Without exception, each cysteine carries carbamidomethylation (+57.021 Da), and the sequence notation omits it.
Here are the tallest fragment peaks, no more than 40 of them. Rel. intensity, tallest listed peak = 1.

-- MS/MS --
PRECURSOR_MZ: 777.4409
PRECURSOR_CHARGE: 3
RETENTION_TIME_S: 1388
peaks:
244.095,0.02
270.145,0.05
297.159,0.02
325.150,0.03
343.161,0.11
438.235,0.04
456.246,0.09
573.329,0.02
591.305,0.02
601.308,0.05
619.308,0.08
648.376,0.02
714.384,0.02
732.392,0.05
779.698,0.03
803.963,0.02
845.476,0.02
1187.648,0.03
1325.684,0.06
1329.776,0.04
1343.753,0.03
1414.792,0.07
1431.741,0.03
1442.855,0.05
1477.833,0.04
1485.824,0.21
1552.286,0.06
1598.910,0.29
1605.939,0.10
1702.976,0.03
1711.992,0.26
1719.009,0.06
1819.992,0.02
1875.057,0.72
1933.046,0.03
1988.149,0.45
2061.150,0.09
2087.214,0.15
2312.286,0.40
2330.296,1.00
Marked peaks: 270.15 = y3 +PPG; 648.38 = y6 +HLK; 1187.65 = y12; 1343.75 = y13 +R; 1414.79 = y14 +A; 1485.82 = y15 +A; 1598.91 = y16 +L; 1711.99 = y17 +I; 1875.06 = y18 +Y; 1988.15 = y19 +I; 2087.21 = y20 +V; 244.10 = b2 +EN; 343.16 = b3 +V; 456.25 = b4 +I; 619.31 = b5 +Y; 732.39 = b6 +I; 845.48 = b7 +L; 1819.99 = b17; 1933.05 = b18 +L; 2061.15 = b19 +K; 325.15 = b3-H2O; 438.24 = b4-H2O; 714.38 = b6-H2O; 2330.30 = precursor
Best candidate: ENVIYILAARPNSGAIHLKPPG (99%)
PTMs: none | Elemental formula: C106H172N30O29 | Precursor mass error: +4.4 ppm | Share of listed intensity explained: 79% | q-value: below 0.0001 | Protein's organism: Mus musculus | Stretches of unproven order: E1-N2, P11-I16, P20-G22

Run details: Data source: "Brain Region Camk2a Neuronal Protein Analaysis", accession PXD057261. Origin (species): Mus musculus. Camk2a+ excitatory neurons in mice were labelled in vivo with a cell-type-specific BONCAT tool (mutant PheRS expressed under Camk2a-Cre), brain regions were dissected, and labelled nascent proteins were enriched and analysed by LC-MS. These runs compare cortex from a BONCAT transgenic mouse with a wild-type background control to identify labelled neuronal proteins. The sample: extract: BONCAT-labelled protein enrichment (DBCO beads). enzyme=trypsin. The spectra were recorded on timsTOF Pro.